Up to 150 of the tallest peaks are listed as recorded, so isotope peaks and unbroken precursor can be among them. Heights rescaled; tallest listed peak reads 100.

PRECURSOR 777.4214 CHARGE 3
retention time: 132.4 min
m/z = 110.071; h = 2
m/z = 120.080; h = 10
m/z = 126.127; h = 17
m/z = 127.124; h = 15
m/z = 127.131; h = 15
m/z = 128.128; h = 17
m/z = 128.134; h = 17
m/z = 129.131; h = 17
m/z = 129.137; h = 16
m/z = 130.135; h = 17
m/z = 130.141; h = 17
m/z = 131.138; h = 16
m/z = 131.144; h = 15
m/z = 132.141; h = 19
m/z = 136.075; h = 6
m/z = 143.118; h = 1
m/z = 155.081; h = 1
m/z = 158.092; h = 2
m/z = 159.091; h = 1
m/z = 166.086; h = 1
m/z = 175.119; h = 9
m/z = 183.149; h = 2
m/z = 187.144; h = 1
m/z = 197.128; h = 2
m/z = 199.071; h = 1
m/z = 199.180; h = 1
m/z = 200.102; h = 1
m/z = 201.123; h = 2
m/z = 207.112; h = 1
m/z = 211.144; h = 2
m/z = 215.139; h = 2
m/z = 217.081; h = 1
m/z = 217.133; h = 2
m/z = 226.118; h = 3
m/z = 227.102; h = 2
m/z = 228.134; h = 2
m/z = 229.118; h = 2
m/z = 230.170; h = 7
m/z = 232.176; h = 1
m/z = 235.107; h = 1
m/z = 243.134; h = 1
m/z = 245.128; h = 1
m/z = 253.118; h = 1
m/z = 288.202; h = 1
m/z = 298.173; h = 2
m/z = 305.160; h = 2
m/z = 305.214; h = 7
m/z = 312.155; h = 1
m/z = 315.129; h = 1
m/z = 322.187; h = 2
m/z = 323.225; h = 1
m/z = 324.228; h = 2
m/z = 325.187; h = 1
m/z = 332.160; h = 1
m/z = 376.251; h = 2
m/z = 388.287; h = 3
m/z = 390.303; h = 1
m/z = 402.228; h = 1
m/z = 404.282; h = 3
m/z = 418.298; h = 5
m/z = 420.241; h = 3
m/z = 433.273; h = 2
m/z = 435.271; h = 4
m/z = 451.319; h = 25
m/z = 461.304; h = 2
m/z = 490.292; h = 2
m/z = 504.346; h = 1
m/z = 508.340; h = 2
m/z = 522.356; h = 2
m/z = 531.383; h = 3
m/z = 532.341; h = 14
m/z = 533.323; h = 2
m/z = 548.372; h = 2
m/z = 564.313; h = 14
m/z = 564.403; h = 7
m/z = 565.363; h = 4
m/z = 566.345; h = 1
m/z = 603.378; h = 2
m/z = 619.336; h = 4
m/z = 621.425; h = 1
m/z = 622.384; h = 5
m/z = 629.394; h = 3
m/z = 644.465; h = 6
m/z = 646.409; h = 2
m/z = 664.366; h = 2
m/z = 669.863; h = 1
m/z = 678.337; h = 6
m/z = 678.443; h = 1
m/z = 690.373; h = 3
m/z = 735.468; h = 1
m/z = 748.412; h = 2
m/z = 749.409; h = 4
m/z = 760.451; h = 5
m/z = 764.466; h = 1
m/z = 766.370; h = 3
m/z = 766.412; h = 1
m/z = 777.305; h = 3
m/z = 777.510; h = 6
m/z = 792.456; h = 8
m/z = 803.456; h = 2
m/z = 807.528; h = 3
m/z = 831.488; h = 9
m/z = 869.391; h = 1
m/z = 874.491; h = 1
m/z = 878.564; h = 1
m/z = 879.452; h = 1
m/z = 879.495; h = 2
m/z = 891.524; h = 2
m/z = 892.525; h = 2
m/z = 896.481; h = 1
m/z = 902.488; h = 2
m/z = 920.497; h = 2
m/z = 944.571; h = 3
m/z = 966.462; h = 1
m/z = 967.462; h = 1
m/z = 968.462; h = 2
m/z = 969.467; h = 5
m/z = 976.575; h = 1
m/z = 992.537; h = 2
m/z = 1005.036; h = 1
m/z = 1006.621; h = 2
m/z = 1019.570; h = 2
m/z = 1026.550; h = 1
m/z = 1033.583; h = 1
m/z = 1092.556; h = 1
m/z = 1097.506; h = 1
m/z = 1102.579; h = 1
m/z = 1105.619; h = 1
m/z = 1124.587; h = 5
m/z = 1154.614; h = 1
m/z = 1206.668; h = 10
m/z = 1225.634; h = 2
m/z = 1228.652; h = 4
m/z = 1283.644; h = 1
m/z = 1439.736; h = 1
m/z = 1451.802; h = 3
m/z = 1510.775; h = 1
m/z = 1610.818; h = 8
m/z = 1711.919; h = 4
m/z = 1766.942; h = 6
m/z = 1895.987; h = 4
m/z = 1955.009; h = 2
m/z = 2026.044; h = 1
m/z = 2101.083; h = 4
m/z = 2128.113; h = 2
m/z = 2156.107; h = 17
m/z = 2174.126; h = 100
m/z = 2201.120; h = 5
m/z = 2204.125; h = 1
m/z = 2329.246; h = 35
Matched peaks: {"175.119": "y(1)", "322.187": "y(2)", "435.271": "y(3)", "564.313": "y(4)", "766.370": "y(6)", "879.452": "y(7)", "992.537": "y(8)", "1105.619": "y(9)", "1206.668": "y(10)", "1711.919": "y(15)", "1955.009": "y(17)", "376.251": "b(1)", "490.292": "b(2)", "619.336": "b(3)", "690.373": "b(4)", "803.456": "b(5)", "874.491": "b(6)", "1124.587": "b(8)", "1225.634": "b(9)", "1451.802": "b(11)", "1766.942": "b(14)", "1895.987": "b(15)", "158.092": "y(1)-NH3", "305.160": "y(2)-NH3", "1439.736": "y(12)-NH3", "1510.775": "y(13)-NH3", "315.129": "internal-NEA", "120.080": "imm(F)", "305.214": "cleaved tag", "126.127": "reporter ion", "127.124": "reporter ion", "127.131": "reporter ion", "128.128": "reporter ion", "128.134": "reporter ion", "129.131": "reporter ion", "129.137": "reporter ion", "130.135": "reporter ion", "130.141": "reporter ion", "131.138": "reporter ion", "131.144": "reporter ion", "132.141": "reporter ion"}
Proposed peptide: [+304.2071]-ANEALAIDTLLISDELFR + a sodium ion in place of a proton (+21.982 Da) (site open) (0.90)
Protein's organism: Mus musculus
Neutral mass: 2329.242 Da

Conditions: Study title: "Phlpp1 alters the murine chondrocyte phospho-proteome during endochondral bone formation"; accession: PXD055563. organism=Mus musculus. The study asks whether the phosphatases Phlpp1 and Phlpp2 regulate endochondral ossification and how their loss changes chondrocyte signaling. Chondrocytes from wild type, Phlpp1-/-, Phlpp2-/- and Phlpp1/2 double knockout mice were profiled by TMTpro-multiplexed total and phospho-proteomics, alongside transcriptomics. Recorded for this sample: material: chondrocytes; extract: total protein (unenriched); fraction: 03. Proteins were cut into peptides with trypsin. Mass spectrometer used: Orbitrap Fusion Lumos.